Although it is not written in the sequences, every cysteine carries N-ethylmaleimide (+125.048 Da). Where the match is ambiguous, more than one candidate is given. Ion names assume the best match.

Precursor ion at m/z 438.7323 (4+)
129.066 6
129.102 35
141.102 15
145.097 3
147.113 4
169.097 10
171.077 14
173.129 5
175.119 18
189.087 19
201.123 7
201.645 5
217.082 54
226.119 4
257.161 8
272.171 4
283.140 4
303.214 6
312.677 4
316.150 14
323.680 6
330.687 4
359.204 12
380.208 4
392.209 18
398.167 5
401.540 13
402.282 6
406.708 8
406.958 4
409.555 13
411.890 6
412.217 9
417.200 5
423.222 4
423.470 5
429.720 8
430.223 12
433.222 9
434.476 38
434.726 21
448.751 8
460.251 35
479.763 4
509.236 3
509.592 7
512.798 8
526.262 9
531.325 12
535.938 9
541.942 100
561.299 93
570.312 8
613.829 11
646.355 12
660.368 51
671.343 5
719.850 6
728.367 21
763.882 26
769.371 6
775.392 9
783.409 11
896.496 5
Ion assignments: {"175.12": "y1 +R", "303.21": "y2 +K", "402.28": "y3 +V", "201.65": "y3^2+", "531.33": "y4 +E", "646.36": "y5 +D", "323.68": "y5^2+", "783.41": "y6 +H", "392.21": "y6^2+", "896.50": "y7 +I", "448.75": "y7^2+", "512.80": "y8^2+ +K", "570.31": "y9^2+ +D", "613.83": "y10^2+ +S", "409.56": "y10^3+", "671.34": "y11^2+ +D", "728.37": "y12^2+ +N", "763.88": "y13^2+ +A", "509.59": "y13^3+", "541.94": "y14^3+ +P", "406.71": "y14^4+", "526.26": "b5", "257.16": "y4-H2O^2+", "719.85": "y12-NH3^2+", "509.24": "b5-NH3", "434.48": "precursor-NH3^4+", "141.10": "int PA-CO", "169.10": "int PA", "283.14": "int PAN", "398.17": "int PAND", "406.96": "y14^4+ isotope", "434.73": "precursor-NH3^4+ isotope"}
Candidate: KPANDSDKIHDEVKR
ID confidence: 99%
Calculated monoisotopic mass: 1750.8962 Da; Explained intensity: 48%; Bond coverage: 14 of 14; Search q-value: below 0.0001; Protein's organism: Drosophila melanogaster; Neutral mass: 1750.900 Da; Residues the ladder does not order: none

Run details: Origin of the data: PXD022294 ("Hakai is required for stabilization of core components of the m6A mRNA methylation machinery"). Species of origin: Drosophila melanogaster. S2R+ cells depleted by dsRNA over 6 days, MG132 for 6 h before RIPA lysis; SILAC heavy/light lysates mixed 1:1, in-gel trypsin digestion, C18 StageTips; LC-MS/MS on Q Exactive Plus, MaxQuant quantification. The sample: strain: S2R+; material: cells; genotype: control knockdown (lacZ dsRNA). Digestion enzyme: trypsin. Instrument and fragmentation method: Q Exactive Plus, HCD.